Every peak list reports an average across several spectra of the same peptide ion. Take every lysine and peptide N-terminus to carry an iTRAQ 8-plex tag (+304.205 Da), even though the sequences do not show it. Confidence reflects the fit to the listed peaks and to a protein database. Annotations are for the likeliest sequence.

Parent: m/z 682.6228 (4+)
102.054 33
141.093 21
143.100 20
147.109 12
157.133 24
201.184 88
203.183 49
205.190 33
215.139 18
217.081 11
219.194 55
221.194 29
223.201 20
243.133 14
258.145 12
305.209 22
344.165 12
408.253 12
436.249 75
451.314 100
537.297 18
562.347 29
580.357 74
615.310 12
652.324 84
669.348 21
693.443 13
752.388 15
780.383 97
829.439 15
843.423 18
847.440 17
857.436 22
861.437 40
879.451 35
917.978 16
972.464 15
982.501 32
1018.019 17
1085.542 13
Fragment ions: imm(E) 102.054, internal EL-CO 215.139, internal TD 217.081, internal EL 243.133, intact tag 305.209, a1 408.253, b1 436.249, y1 451.314, b2 537.297, y2-H2O 562.347, y2 580.357, b3 652.324, y3 693.443, a4 752.388, b4 780.383, b12^2 861.437, b5 879.451, b13^2 917.978, b14^2 982.501, b15^2 1018.019
Candidates:
#1 MTDQVLDSIREELEALEK 0.99
Bond coverage: 11 of 17
Protein match: Peptide deformylase 1B, chloroplastic/mitochondrial (PDF1B, Q9FUZ2)
Residues whose order the peaks leave open: L6-E12

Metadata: In terms of species, the sample is from Arabidopsis thaliana. These are HCD spectra.